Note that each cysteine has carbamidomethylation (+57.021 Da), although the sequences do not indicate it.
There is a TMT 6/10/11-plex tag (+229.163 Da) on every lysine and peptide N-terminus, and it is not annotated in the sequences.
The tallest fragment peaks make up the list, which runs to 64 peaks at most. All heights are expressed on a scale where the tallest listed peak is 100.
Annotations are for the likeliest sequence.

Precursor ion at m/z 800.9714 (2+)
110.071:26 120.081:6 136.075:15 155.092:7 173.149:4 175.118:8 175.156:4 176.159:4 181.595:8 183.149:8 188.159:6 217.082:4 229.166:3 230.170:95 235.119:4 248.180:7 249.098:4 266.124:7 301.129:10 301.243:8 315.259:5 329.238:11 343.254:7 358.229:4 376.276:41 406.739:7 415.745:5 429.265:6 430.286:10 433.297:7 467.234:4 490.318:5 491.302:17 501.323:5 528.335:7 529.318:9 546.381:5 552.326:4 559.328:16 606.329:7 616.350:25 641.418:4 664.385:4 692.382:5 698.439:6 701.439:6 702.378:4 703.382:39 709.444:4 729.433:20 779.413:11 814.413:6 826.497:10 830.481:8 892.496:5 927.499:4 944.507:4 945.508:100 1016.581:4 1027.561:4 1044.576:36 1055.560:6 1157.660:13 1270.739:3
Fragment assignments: [(376.28, "y1"), (433.30, "y2"), (546.38, "y3"), (709.44, "y4"), (343.25, "b1"), (529.32, "b3"), (692.38, "b4"), (779.41, "b5"), (892.50, "b6"), (1055.56, "b7"), (315.26, "a1"), (501.32, "a3"), (664.39, "a4"), (1027.56, "a7"), (136.08, "imm. Y"), (230.17, "tag ion")]
ID: IGEYSLYIGK
Probability: 0.99
Alternatives: none
Modifications: only the fixed ones | Chemical formula: C70[13C]8H123N13[15N]2O20 | Monoisotopic mass: 1599.9278 Da | Precursor error: +0.3 ppm | Intensity explained: 30% | Neutral mass: 1599.928 Da | Residues whose order the peaks leave open: G2-E3
Probable second peptide in the scan: VTEGLTDVILYHQPDDK, charge 3, m/z 801.11; its peaks: b2 430.29, y2 491.30, b3 559.33, y3 606.33, b4 616.35, y4 703.38, b5 729.43, b6 830.48, b7 945.51, b8 1044.58, b9 1157.66, b10 1270.74

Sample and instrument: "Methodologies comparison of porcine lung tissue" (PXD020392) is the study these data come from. Sample organism: Sus scrofa domesticus. Experimental condition: material: lung tissue; tmt mix: control and hydrogen sulfide inhalation lung samples; fraction: fraction 4. enzyme=trypsin. Instrument: Orbitrap Fusion Lumos; fragmentation: HCD.